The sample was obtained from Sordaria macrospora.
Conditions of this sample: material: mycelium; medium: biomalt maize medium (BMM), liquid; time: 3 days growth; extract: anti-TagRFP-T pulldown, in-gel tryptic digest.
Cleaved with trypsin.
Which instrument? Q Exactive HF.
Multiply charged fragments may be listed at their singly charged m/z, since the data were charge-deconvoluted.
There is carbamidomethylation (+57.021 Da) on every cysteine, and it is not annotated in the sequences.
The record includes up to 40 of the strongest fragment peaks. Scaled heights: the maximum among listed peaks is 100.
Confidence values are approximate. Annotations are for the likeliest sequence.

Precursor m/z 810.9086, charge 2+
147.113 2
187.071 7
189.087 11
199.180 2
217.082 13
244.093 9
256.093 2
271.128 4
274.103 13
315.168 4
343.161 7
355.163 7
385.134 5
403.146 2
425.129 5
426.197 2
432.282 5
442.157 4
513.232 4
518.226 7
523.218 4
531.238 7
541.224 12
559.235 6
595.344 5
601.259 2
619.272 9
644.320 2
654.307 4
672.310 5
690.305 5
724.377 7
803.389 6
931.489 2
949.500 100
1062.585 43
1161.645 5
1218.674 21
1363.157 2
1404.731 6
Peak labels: y1 = 147.113, internal EG = 187.071, a2 = 189.087, b2 = 217.082, internal GEG = 244.093, b3-H2O = 256.093, b3 = 274.103, internal GEGV = 343.161, internal PQE = 355.163, b4-H2O = 385.134, b4 = 403.146, y4 = 432.282, b5-H2O = 442.157, internal PQEY = 518.226, a6 = 531.238, b6-H2O = 541.224, b6 = 559.235, y5 = 595.344, internal PQEYT = 619.272, b7-H2O = 654.307, internal PQEYTA = 690.305, y8-H2O = 931.489, y8 = 949.500, y9 = 1062.585, y10 = 1161.645, y11 = 1218.674, y13 = 1404.731
Shortlist:
  SEGEGVLPQEYTALK (99%)
Elemental formula: C71H113N17O26
Share of listed intensity explained: 86%
Source protein: leucine--tRNA ligase (SMACR_08166, A0A8S8ZKG9)
Residues: 291-305
Order not shown by the fragments: S1-E2, P8-E10, T12-L14